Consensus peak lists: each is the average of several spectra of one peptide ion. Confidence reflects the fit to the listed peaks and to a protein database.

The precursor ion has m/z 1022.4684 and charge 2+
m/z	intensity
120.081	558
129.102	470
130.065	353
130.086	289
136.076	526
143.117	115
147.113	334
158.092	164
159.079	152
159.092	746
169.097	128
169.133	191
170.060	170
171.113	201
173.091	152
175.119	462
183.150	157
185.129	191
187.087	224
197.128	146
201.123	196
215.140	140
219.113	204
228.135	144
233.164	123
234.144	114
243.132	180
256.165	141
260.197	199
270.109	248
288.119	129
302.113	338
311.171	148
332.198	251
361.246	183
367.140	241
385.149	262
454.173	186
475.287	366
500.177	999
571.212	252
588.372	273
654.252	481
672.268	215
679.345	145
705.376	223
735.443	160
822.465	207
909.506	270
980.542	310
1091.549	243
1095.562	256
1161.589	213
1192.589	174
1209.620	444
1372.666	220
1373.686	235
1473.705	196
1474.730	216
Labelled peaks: y1 147.11, y2 260.20, y3 361.25, y4 475.29, y5 588.37, y6 735.44, y7 822.47, y8 909.51, y9 980.54, y10 1095.56, y11 1209.62, y12 1372.67, y13 1473.71, b3 385.15, b4 500.18, b5 571.21, b6 672.27, y1-18 129.10, y1-17 130.09, y11-17 1192.59, b3-18 367.14, b6-18 654.25, int(AS) 159.08, int(AT) 173.09, int(TL-18) 197.13, int(TL) 215.14, int(LN) 228.14, int(DAT-18) 270.11, int(DAT) 288.12, int(WD) 302.11, imm(F) 120.08, imm(Y) 136.08, imm(W) 159.09, y12 isotope 1373.69, y13 isotope 1474.73
ID: Q[Gln->pyro-Glu]SWDATYNDASSFLNTLK
Confidence: 99%
PTMs: cyclisation to pyroglutamate on Q1
Theoretical neutral mass: 2042.9222 Da
Intensity explained: 69%
Source protein: Probable deoxycholate-binding periplasmic protein YgiS (ygiS, Q46863)
Position in protein: 432-449
Stretches of unproven order: Q1-W3

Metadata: Sample: Escherichia coli. MS2 fragmentation method: HCD.